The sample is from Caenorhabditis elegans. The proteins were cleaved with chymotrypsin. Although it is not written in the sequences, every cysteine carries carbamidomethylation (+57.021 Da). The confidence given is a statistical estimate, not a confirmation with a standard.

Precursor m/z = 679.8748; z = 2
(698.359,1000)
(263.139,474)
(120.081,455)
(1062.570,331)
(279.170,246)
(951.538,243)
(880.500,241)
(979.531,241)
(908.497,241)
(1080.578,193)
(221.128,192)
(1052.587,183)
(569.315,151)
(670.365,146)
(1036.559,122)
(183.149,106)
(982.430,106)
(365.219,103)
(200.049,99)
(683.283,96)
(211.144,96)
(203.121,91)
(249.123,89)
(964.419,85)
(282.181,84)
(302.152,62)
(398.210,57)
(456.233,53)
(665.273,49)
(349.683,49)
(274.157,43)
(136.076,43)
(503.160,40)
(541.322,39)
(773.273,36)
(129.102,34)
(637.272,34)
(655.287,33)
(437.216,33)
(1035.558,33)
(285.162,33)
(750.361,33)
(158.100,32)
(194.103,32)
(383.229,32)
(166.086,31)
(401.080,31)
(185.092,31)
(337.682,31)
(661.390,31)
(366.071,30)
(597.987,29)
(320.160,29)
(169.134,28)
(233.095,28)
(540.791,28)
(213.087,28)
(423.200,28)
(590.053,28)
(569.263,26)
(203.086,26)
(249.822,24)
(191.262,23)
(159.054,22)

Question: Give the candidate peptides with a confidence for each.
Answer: RNNALEPLATFL
Confidence in the match: 99%

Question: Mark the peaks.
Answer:
698.359,b6
120.081,Imm-F
1062.570,b10-H2O
279.170,y2
951.538,a9
880.500,a8
979.531,b9
908.497,b8
1080.578,b10
221.128,int TF-CO
1052.587,a10
569.315,b5
670.365,a6
183.149,int PL-CO
211.144,int PL
249.123,int TF
282.181,int PLA
302.152,int ATF-H2O
398.210,b7++
456.233,b4
349.683,b6++
541.322,a5
383.229,int PLAT
661.390,y6
320.160,int ATF
540.791,b10++

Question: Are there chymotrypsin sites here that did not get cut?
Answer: The missed-cleavage count is 3, with no cut after L5, L8 and F11.